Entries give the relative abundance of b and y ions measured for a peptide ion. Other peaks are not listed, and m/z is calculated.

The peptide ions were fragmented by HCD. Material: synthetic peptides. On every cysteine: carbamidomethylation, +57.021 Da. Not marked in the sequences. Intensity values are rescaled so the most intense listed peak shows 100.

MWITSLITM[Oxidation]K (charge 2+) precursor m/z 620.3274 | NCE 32
147.11 4 y1
294.15 11 y2
318.13 100 b2
395.20 33 y3
431.21 8 b3
508.28 13 y4
532.26 3 b4
619.29 1 b5
621.36 9 y5
708.40 23 y6
732.37 1 b6
809.44 63 y7
922.53 62 y8
1108.61 10 y9

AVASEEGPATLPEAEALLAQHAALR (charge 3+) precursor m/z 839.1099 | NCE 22
171.11 20 b2
175.12 2 y1
242.15 18 b3
288.20 1 y2
329.18 13 b4
348.20 1 y6++
359.24 1 y3
383.72 1 y7++
430.28 1 y4
458.22 17 b5
567.34 2 y5
587.27 32 b6
632.36 1 y12++
644.29 27 b7
695.39 3 y6
741.34 1 b8
745.41 19 y14++
766.43 5 y7
801.95 18 y15++
812.38 4 b9
852.48 16 y16++
879.52 2 y8
887.99 3 y17++
913.43 3 b10
936.52 88 y18++
965.03 100 y19++
992.60 1 y9
1026.51 2 b11
1029.55 48 y20++
1043.53 1 b21++
1063.64 1 y10
1094.07 15 y21++
1137.59 15 y22++
1173.11 13 y23++
1192.68 1 y11
1489.81 4 y14

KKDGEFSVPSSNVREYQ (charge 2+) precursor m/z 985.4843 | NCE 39
147.08 10 y1
257.20 17 b2
310.14 4 y2
372.22 7 b3
429.25 3 b4
558.29 8 b5
595.28 8 y4
694.35 7 y5
705.36 5 b6
792.39 7 b7
808.39 5 y6
891.46 7 b8
895.43 5 y7
921.44 2 y16++
982.46 6 y8
1075.54 2 b10
1079.51 100 y9
1178.58 11 y10
1265.61 15 y11
1412.68 7 y12
1598.74 2 y14

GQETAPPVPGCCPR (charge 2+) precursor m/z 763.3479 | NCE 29
175.12 1 y1
186.09 8 b2
272.17 1 y2
315.13 5 b3
416.18 2 b4
432.20 1 y3
471.72 2 y8++
487.21 6 b5
520.24 79 y9++
584.27 1 b6
649.25 1 y5
746.31 39 y6
780.39 5 b8
845.38 1 y7
942.43 12 y8
1039.48 100 y9
1110.52 7 y10
1211.57 4 y11
1340.61 1 y12

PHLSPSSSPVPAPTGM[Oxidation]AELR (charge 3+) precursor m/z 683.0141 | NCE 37
175.12 24 y1
235.12 60 b2
266.65 4 b5++
288.20 27 y2
310.16 11 b6++
348.20 12 b3
397.20 7 b8++
397.20 7 y7++
435.24 31 b4
445.72 100 b9++
445.72 100 y8++
488.28 9 y4
529.77 9 y10++
532.29 3 b5
619.32 10 b6
692.34 25 y6
706.35 12 b7
758.38 8 y15++
793.38 74 b8
793.39 74 y7
890.44 59 b9
890.44 59 y8
961.48 20 y9
989.51 31 b10
1058.53 41 y10

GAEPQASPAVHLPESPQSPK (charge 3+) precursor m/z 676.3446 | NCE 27
129.07 21 b2
147.11 7 y1
244.17 9 y2
258.11 13 b3
331.20 6 y3
435.22 10 y8++
483.22 3 b5
491.76 3 y9++
554.26 7 b6
556.31 3 y5
560.29 6 y10++
643.34 4 y6
645.35 3 y12++
693.87 35 y13++
737.39 29 y14++
772.91 49 y15++
836.94 13 y16++
869.44 69 y8
885.46 100 y17++
940.96 3 b19++
982.52 13 y9
1119.58 7 y10

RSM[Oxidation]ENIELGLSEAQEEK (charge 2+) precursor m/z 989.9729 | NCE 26
147.11 1 y1
276.16 1 y2
405.20 1 y3
520.22 1 b4
533.26 1 y4
604.29 1 y5
688.33 1 b12++
733.34 1 y6
747.35 1 b6
820.37 1 y7
852.40 1 b15++
876.39 1 b7
990.47 100 y9
1103.56 1 y10
1159.58 1 b10
1375.65 1 b12

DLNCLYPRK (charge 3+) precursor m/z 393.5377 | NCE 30
147.11 42 y1
200.64 10 y3++
229.12 5 b2
282.17 19 y4++
303.21 11 y2
400.27 100 y3
418.73 29 y6++
475.75 38 y7++
503.19 4 b4
563.33 83 y4
676.41 68 y5
836.44 14 y6

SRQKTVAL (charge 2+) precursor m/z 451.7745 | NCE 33
132.10 100 y1
203.14 74 y2
244.14 15 b2
250.65 4 b4++
301.17 30 b5++
350.71 38 b6++
386.23 27 b7++
500.29 81 b4
601.34 46 b5
700.41 68 b6